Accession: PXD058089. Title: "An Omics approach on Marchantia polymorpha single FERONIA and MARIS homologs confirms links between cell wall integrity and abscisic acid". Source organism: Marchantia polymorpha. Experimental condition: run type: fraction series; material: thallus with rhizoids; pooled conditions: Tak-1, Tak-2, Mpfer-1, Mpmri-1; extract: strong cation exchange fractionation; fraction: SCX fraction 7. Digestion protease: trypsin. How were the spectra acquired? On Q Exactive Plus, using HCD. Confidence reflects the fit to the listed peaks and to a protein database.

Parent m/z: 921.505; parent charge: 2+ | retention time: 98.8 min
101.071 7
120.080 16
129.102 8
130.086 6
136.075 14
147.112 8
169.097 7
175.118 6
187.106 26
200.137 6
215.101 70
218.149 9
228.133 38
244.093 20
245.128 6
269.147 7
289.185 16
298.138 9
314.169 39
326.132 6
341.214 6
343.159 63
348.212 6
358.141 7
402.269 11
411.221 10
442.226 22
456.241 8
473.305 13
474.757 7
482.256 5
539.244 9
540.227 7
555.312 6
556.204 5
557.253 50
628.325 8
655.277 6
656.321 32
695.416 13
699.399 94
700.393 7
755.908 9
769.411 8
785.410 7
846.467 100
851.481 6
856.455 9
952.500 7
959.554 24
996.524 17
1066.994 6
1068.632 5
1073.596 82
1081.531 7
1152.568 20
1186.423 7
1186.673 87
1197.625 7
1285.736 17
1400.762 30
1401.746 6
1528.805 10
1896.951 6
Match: DVVQDVINIFPEALAAK
Estimated confidence: 99%
PTMs: none | Elemental formula: C84H136N20O26 | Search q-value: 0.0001 | Neutral mass: 1840.995 Da | Stretches of unproven order: D1-V2, P11-E12
Assigned peaks:
101.071 7 imm. Q
120.080 16 imm. F
129.102 8 y1-H2O
130.086 6 y1-NH3
136.075 14 ?
147.112 8 y1
169.097 7 ?
175.118 6 ?
187.106 26 a2
200.137 6 y2-H2O
215.101 70 b2
218.149 9 y2
228.133 38 VQ internal
244.093 20 QD internal
245.128 6 FP internal
269.147 7 ?
289.185 16 y3
298.138 9 PEA internal
314.169 39 b3
326.132 6 ?
341.214 6 INI internal
343.159 63 VQD internal
348.212 6 ?
358.141 7 ?
402.269 11 y4
411.221 10 PEAL internal
442.226 22 b4
456.241 8 QDVI internal
473.305 13 y5
474.757 7 ?
482.256 5 PEALA internal
539.244 9 b5-H2O
540.227 7 b5-NH3
555.312 6 ?
556.204 5 ?
557.253 50 b5
628.325 8 a6
655.277 6 ?
656.321 32 b6
695.416 13 ?
699.399 94 y7
700.393 7 ?
755.908 9 y14-H2O 2+
769.411 8 b7
785.410 7 ?
846.467 100 y8
851.481 6 ?
856.455 9 ?
952.500 7 ?
959.554 24 y9
996.524 17 b9
1066.994 6 ?
1068.632 5 ?
1073.596 82 y10
1081.531 7 ?
1152.568 20 ?
1186.423 7 ?
1186.673 87 y11
1197.625 7 ?
1285.736 17 y12
1400.762 30 y13
1401.746 6 ?
1528.805 10 ?
1896.951 6 ?